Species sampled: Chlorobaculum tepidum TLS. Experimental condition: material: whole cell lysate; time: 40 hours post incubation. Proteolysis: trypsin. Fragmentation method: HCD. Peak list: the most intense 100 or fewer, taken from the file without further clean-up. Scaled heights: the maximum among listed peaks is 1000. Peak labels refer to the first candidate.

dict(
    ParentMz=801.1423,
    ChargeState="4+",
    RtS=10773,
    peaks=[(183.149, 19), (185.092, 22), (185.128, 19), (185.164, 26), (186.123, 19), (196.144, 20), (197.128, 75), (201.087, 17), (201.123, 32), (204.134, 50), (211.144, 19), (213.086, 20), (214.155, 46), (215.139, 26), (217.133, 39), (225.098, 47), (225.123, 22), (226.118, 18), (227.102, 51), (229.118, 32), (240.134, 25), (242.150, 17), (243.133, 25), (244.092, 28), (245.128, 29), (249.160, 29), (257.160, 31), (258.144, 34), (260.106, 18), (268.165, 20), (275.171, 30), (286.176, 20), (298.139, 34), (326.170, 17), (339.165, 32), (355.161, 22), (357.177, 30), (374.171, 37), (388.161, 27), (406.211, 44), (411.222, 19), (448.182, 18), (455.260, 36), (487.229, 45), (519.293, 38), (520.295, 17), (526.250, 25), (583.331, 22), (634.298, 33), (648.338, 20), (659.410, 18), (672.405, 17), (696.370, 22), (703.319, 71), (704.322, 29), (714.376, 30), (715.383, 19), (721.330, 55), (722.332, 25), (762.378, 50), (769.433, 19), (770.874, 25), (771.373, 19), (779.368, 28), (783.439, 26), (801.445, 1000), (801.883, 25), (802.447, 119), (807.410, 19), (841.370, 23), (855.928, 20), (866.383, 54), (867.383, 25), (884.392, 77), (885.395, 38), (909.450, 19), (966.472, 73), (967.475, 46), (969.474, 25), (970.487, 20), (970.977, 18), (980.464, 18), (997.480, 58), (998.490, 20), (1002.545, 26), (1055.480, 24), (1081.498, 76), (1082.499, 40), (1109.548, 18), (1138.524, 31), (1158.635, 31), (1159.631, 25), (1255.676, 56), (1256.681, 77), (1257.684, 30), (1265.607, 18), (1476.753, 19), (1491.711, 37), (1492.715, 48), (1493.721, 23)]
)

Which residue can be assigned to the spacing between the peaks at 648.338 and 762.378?
Between the peaks lies a gap of 114.040, matching asparagine (N), for which the residue mass is 114.043.

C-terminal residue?
Lysine, K.

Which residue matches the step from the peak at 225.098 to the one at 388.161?
The two peaks differ by 163.063; this matches tyrosine (Y), residue mass 163.063.

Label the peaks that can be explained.
225.098 [b(2)], 257.160 [y(2)-H2O], 258.144 [y(2)-NH3], 275.171 [y(2)], 298.139 [int. PEA], 339.165 [int. NEL-H2O], 357.177 [int. NEL], 374.171 [int. ELM], 388.161 [b(3)], 406.211 [y(3)], 411.222 [int. LPEA], 448.182 [int. GFNE], 487.229 [b(4)], 519.293 [y(4)], 520.295 [y(4) iso1], 526.250 [int. PEALD], 634.298 [b(5)], 648.338 [y(5)], 703.319 [b(6)-H2O], 704.322 [b(6)-H2O iso1], 721.330 [b(6)], 722.332 [b(6) iso1], 762.378 [y(6)], 855.928 [b(15)²⁺], 866.383 [b(7)-H2O], 867.383 [b(7)-H2O iso1], 884.392 [b(7)], 885.395 [b(7) iso1], 909.450 [y(7)], 966.472 [y(8)], 967.475 [y(8) iso1], 997.480 [b(8)], 998.490 [b(8) iso1], 1081.498 [y(9)], 1082.499 [y(9) iso1], 1109.548 [b(20)-H2O²⁺], 1265.607 [y(11)], 1491.711 [y(13)], 1492.715 [y(13) iso1], 1493.721 [y(13) iso2]

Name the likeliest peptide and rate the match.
{"HSYVFSYIGTQADKLPEALDGFNELMQK": "firm"}

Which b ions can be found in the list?
b2, b3, b4, b5, b6, b7, b8 and b15.

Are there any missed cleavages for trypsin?
After K14; 1 in total.

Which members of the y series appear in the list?
y2, y3, y4, y5, y6, y7, y8, y9, y11 and y13.

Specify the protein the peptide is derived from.
Peptidase, M16 family (CT1548, Q8KC77), residues 821 to 848.